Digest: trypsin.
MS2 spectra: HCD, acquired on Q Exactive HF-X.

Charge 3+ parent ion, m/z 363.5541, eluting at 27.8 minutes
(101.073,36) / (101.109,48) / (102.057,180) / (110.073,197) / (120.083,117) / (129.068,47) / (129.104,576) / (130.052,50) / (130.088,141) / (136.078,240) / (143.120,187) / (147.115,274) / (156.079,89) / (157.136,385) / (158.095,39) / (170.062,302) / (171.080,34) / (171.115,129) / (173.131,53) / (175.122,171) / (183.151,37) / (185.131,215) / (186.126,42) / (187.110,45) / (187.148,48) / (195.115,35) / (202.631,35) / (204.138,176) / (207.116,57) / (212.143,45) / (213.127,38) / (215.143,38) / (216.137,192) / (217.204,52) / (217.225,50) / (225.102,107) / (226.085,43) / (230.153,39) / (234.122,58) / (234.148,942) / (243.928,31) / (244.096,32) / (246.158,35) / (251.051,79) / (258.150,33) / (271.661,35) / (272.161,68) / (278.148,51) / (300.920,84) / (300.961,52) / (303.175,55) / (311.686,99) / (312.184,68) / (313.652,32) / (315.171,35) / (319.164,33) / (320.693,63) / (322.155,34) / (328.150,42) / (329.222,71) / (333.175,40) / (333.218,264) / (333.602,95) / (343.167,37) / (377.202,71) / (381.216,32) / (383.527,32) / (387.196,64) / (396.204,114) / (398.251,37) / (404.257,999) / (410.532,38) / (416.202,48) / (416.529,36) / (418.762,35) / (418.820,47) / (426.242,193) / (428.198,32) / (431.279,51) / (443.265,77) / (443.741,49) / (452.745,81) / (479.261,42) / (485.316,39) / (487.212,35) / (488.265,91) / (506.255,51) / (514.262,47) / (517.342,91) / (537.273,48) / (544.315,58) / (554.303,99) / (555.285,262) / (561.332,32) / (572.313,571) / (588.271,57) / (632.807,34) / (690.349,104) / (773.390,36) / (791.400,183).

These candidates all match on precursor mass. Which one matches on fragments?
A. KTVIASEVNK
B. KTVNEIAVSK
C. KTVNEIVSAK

Pick B, KTVNEIAVSK. In terms of matched b and y ions, the counts are 3 for A, 10 for B and 8 for C.

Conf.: 0.99
Explained peaks:
404.257 y4
234.148 y2
129.104 y1-H2O
572.313 b5
147.115 y1
333.218 y3
555.285 b5-NH3
426.242 b4-NH3
216.137 y2-H2O
102.057 E immonium
130.088 y1-NH3
554.303 b5-H2O
517.342 y5
443.265 b4
329.222 b3
544.315 a5
278.148 b5-NH3^2+
101.109 a1
212.143 b2-H2O
230.153 b2
213.127 b2-NH3
343.167 int. VNE
315.171 int. TVN
202.631 y4^2+
258.150 int. AVS